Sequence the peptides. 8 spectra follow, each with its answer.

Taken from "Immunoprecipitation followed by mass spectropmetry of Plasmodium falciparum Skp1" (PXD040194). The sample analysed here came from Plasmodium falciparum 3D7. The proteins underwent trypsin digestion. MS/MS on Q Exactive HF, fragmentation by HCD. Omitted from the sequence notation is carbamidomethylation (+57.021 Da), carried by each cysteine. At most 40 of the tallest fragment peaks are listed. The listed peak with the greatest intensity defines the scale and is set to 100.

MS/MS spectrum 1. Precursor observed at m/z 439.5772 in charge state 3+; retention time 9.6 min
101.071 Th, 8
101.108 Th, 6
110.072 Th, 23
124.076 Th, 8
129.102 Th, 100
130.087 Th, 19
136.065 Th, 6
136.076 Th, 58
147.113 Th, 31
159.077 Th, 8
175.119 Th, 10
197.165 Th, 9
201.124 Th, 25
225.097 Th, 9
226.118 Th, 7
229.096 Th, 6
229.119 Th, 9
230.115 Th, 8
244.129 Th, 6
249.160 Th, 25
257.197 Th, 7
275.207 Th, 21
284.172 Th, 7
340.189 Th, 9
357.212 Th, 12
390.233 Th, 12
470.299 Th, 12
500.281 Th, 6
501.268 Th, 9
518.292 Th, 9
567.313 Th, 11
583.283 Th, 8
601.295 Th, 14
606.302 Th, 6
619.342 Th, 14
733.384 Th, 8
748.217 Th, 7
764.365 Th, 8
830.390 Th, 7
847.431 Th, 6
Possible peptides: {"KLDINNTQDKK": "confident"}
Order taken from the database: K1-D3
Marked peaks:
147.113 y1
275.207 y2
390.233 y3
518.292 y4
619.342 y5
733.384 y6
847.431 y7
357.212 b3
470.299 b4
129.102 y1-H2O
130.087 y1-NH3
257.197 y2-H2O
500.281 y4-H2O
501.268 y4-NH3
830.390 y7-NH3
340.189 b3-NH3
567.313 b5-NH3
101.108 a1
101.071 Imm-Q

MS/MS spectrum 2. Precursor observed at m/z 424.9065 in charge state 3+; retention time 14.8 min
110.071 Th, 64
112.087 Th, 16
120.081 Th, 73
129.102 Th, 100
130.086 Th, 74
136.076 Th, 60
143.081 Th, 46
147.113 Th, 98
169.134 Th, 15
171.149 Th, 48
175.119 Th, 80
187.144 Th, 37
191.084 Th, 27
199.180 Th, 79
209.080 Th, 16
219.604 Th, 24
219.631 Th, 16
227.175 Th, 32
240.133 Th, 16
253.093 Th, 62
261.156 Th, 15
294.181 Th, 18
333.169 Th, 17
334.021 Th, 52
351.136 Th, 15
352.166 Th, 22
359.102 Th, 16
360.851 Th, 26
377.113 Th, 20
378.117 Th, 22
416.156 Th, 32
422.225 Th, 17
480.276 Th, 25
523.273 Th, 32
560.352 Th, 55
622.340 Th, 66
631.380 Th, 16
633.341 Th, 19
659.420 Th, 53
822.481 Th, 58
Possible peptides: {"VVDHYVGSLKR": "confident"}
Order taken from the database: V1-D3, G7-K10
Marked peaks:
175.119 y1
560.352 y5
659.420 y6
822.481 y7
480.276 y8++
171.149 a2
416.156 int(DHY)
110.071 Imm-H
112.087 Imm-R-NH3
136.076 Imm-Y

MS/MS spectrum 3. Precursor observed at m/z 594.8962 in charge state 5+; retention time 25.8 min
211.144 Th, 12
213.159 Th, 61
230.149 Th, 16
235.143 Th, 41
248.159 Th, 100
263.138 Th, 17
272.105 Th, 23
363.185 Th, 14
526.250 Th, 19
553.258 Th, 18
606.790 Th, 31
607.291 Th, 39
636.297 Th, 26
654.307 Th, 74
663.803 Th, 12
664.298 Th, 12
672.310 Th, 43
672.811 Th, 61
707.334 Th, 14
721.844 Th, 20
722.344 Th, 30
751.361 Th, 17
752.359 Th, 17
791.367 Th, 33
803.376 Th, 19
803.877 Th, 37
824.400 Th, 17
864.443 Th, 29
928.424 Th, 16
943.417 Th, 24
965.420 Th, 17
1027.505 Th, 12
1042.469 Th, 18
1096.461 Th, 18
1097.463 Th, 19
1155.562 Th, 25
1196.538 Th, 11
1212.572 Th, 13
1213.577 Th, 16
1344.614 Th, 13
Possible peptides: {"VIMSAPPKDDTPIYVMGINHHQYDTK": "confident"}
Order taken from the database: V1-I2, M3-T11, P12-I13, G17-I18, T25-K26
Marked peaks:
248.159 y2
363.185 y3
526.250 y4
654.307 y5
791.367 y6
928.424 y7
1042.469 y8
1212.572 y10
606.790 y10++
672.310 y11++
721.844 y12++
803.376 y13++
213.159 b2
1155.562 b11
230.149 y2-H2O
636.297 y5-H2O
663.803 y11-NH3++
211.144 int(PI)
235.143 int(YV-CO)
263.138 int(YV)
553.258 int(PPKDD)
607.291 y10++ isotope
672.811 y11++ isotope
722.344 y12++ isotope
1213.577 y10 isotope

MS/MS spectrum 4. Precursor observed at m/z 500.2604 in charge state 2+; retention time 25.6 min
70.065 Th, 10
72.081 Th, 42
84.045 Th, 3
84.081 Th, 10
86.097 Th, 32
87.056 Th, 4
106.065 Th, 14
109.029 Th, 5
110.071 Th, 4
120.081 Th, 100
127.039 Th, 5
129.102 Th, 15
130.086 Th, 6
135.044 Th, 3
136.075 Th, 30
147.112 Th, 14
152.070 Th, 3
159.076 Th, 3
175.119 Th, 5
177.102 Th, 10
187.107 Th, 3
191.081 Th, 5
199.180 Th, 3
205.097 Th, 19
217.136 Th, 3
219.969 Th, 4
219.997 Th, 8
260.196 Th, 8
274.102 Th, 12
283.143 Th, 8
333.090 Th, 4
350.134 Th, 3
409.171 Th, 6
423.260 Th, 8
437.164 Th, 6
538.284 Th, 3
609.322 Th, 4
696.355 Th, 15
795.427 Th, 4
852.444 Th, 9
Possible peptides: {"FGVSADYLK": "confident"}
Order taken from the database: none
Marked peaks:
147.112 y1
260.196 y2
423.260 y3
538.284 y4
609.322 y5
696.355 y6
795.427 y7
852.444 y8
205.097 b2
129.102 y1-H2O
130.086 y1-NH3
177.102 a2
159.076 int(SA)
187.107 int(VS)
274.102 int(SAD)
350.134 int(ADY)
437.164 int(SADY)
72.081 Imm-V
84.081 Imm-K-NH3
86.097 Imm-L/I
120.081 Imm-F
136.075 Imm-Y

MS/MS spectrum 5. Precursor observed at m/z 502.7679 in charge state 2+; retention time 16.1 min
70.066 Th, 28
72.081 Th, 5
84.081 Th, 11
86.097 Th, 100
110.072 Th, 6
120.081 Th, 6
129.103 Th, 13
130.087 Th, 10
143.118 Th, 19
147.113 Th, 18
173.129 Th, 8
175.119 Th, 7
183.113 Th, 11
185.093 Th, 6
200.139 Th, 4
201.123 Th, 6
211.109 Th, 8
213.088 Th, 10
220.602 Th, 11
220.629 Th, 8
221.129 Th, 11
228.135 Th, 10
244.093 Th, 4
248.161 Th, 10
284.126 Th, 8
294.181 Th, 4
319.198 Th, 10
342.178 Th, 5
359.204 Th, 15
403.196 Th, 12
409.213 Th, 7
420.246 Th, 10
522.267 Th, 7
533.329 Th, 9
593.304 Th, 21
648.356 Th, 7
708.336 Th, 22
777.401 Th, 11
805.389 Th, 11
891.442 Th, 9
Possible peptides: {"LNEDLTATK": "confident"}
Order taken from the database: none
Marked peaks:
147.113 y1
248.161 y2
319.198 y3
420.246 y4
533.329 y5
648.356 y6
777.401 y7
891.442 y8
228.135 b2
129.103 y1-H2O
130.087 y1-NH3
211.109 b2-NH3
200.139 a2
244.093 int(NE)
84.081 Imm-K-NH3
86.097 Imm-L/I

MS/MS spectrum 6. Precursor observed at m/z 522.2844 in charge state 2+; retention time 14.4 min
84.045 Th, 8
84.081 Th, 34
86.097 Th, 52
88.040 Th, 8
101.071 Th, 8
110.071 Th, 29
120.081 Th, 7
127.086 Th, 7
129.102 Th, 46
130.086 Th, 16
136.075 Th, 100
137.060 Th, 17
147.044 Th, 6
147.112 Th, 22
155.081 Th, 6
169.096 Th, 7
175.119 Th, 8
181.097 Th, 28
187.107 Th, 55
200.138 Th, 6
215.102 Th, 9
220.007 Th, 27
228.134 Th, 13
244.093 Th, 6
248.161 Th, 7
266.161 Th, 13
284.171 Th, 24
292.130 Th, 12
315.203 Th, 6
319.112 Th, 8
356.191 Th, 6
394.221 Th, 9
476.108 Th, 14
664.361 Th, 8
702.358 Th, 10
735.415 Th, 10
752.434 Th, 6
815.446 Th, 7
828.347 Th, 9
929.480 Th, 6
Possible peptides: {"YQQNLIHK": "fairly confident"}
Order taken from the database: Y1-Q2, Q3-I6
Marked peaks:
147.112 y1
284.171 y2
752.434 y6
292.130 b2
129.102 y1-H2O
130.086 y1-NH3
266.161 y2-H2O
735.415 y6-NH3
356.191 int(QNL)
84.045 Imm-Q-NH3
84.081 Imm-K-NH3
86.097 Imm-L/I
101.071 Imm-Q
110.071 Imm-H
136.075 Imm-Y

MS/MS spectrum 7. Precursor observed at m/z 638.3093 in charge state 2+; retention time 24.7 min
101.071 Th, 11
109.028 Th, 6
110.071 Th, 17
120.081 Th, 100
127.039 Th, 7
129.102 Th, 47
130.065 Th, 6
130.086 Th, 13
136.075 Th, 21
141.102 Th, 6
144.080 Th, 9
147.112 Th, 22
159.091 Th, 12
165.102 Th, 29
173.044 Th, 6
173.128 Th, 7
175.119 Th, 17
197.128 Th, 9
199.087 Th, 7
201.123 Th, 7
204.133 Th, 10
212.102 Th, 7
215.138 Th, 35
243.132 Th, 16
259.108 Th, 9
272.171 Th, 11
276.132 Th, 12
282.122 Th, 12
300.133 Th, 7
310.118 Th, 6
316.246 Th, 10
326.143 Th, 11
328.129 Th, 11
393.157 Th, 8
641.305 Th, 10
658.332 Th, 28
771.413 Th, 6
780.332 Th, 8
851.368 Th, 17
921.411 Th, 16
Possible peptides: {"FQNDLPNNWK": "fairly confident"}
Order taken from the database: F1-Q2, N3-D4, P6-W9
Marked peaks:
147.112 y1
658.332 y5
771.413 y6
276.132 b2
129.102 y1-H2O
130.086 y1-NH3
641.305 y5-NH3
259.108 b2-NH3
326.143 int(PNN)
101.071 Imm-Q
120.081 Imm-F
159.091 Imm-W

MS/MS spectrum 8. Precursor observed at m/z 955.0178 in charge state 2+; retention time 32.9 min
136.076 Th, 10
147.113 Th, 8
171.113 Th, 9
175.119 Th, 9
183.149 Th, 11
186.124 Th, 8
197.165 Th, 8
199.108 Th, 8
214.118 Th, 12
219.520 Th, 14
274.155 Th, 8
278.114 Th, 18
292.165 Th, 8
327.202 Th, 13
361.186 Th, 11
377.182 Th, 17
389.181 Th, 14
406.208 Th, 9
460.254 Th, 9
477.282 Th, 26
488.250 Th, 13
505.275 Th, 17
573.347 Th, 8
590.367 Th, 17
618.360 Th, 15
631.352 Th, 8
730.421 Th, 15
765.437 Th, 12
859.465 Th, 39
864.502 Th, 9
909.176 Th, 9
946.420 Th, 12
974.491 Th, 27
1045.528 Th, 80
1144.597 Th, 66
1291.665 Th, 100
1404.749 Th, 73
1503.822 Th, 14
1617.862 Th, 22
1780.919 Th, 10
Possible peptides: {"KYNVLFVADEVQTGLGR": "confident"}
Order taken from the database: Q12-G16
Marked peaks:
175.119 y1
631.352 y6
730.421 y7
859.465 y8
974.491 y9
1045.528 y10
1144.597 y11
1291.665 y12
1404.749 y13
1503.822 y14
1617.862 y15
1780.919 y16
292.165 b2
406.208 b3
505.275 b4
618.360 b5
765.437 b6
864.502 b7
274.155 b2-H2O
389.181 b3-NH3
488.250 b4-NH3
477.282 a4
590.367 a5
171.113 int(VA)
186.124 int(NV-CO)
214.118 int(NV)
278.114 int(YN)
327.202 int(NVL)
377.182 int(YNV)
136.076 Imm-Y